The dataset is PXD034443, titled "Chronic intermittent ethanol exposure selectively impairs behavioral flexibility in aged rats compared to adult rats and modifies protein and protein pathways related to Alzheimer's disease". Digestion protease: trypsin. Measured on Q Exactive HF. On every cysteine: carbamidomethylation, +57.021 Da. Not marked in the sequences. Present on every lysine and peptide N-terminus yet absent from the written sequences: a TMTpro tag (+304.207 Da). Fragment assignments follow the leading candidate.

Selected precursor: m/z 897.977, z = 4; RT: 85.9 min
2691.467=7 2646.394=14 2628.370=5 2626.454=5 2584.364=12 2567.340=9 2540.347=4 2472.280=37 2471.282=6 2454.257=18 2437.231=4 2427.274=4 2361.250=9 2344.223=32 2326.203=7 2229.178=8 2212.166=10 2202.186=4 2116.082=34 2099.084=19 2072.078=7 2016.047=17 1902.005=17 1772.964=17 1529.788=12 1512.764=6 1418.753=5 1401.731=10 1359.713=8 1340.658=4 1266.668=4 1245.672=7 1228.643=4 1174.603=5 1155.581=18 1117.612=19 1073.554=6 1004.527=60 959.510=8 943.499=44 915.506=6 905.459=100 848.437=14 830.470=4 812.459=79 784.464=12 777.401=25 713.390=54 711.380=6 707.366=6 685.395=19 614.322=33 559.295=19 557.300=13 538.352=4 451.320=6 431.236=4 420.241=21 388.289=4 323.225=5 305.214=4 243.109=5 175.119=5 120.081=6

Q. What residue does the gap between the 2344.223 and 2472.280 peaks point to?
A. They sit 128.057 apart, and that matches glutamine (Q) (residue mass 128.059).

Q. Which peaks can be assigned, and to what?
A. y1 +R at 175.12; y4 +AGQ at 431.24; y6 +GA at 559.30; y8 +AF at 777.40; y9 +A at 848.44; y10 +G at 905.46; y11 +V at 1004.53; y12 +L at 1117.61; y13 +Q at 1245.67; y14 +N at 1359.71; y23 at 2646.39; y25+++ +VM at 959.51; b1 +N(+0.98) at 420.24; b2 +H at 557.30; b3 +G at 614.32; b4 +V at 713.39; b5 +V at 812.46; b6 +M at 943.50; b8 +PD at 1155.58; b10 +AN at 1340.66; b11 +K at 1772.96; b12 +E at 1902.01; b13 +N at 2016.05; b16 +TLN at 2344.22; b17 +Q at 2472.28; y13-NH3 at 1228.64; y22-NH3++ at 1266.67; y23-H2O at 2628.37; b14-H2O at 2099.08; b15-H2O at 2212.17; b16-H2O at 2326.20; b17-H2O at 2454.26; b18-H2O at 2567.34; a4 at 685.40; a5 at 784.46; a6 at 915.51; internal NQ at 243.11; internal PDANK at 830.47; Imm-F at 120.08; cleaved tag at 305.21

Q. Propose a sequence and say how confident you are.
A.
1. N(+0.98)HGVVMPDANKENTLNQLVGAAFGAAGQR, probability 99%

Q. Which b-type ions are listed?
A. b1, b2, b3, b4, b5, b6, b8, b10, b11, b12, b13, b16 and b17.